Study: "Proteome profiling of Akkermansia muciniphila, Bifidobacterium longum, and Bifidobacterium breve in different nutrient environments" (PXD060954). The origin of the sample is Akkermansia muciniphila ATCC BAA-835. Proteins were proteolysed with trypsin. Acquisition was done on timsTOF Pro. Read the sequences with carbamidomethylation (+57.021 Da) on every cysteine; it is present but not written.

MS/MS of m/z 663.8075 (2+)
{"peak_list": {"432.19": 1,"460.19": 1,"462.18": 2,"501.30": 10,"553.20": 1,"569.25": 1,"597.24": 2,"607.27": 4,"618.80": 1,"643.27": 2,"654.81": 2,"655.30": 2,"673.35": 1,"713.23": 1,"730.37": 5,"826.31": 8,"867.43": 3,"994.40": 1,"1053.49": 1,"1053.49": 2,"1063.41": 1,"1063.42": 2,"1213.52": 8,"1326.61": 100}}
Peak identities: y5 501.30 | y7 673.35 | y8 730.37 | y9 867.43 | y11 1053.49 | y12 1213.52 | y12^2 607.27 | b4 460.19 | b5 597.24 | b8 826.31 | b9^2 462.18 | b10 994.40 | b11-H2O 1063.42 | a4 432.19 | a5 569.25 | p-H2O^2 654.81 | p-NH3^2 655.30 | p 1326.61
Ranking: {"ICGEHGGDPASVK": "99%"}
Modifications: only the fixed ones
Error: -2.2 ppm
Matched intensity: 95%
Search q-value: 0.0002
Protein match: Pyruvate, phosphate dikinase (Amuc_1974, B2UNS1)
Protein's organism: Akkermansia muciniphila
Precursor neutral mass: 1325.600 Da
Termini: one end was not made by the enzyme
Residues whose order the peaks leave open: G3-E4, G7-D8, S11-K13